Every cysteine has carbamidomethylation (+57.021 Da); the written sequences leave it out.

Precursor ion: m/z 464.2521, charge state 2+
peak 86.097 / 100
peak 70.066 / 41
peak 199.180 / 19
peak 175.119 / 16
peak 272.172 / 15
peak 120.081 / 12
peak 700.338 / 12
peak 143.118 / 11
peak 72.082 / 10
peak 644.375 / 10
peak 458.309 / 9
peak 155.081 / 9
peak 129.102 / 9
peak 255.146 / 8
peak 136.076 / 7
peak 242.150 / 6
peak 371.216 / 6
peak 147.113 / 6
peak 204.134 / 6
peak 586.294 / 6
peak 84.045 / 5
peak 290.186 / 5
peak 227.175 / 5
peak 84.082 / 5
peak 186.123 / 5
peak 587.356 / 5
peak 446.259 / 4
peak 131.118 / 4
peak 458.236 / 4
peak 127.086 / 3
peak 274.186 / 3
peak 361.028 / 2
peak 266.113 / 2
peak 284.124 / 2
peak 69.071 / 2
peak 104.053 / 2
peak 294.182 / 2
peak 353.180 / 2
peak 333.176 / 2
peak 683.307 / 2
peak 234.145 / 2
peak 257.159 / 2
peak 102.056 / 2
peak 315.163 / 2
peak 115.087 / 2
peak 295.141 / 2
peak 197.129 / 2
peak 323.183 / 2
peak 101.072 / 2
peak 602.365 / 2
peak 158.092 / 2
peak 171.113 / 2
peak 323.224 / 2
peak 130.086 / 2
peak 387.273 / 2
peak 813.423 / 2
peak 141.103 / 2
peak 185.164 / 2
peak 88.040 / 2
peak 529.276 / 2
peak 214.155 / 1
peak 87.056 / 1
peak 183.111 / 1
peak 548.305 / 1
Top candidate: EGPGEAIVR
Estimated confidence: confident, 99%
Error: +8.1 ppm | Intensity explained: 54% | Bonds covered: 7 of 8 | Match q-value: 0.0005 | Protein match: L1 cell adhesion molecule (L1CAM, A0ABI7VRW1) | Residues: 1238-1246 | Protein's organism: Felis catus | Observed mass: 926.490 Da | Order taken from the database: E1-G2
Identified fragments: [(175.119, "y1"), (274.186, "y2"), (387.273, "y3"), (458.309, "y4"), (587.356, "y5"), (294.182, "y5++"), (644.375, "y6"), (371.216, "y7++"), (284.124, "b3"), (158.092, "y1-NH3"), (257.159, "y2-NH3"), (266.113, "b3-H2O"), (102.056, "a1"), (127.086, "int. GP-CO"), (155.081, "int. GP"), (70.066, "immonium P"), (72.082, "immonium V"), (84.045, "immonium E-H2O"), (86.097, "immonium L/I")]

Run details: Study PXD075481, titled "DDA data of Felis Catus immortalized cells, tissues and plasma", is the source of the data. This one is from Felis catus. Conditions of this sample: material: brain tissue; health: healthy. Proteins were subjected to digestion with trypsin. Spectra were acquired by HCD fragmentation; the instrument was Q Exactive HF.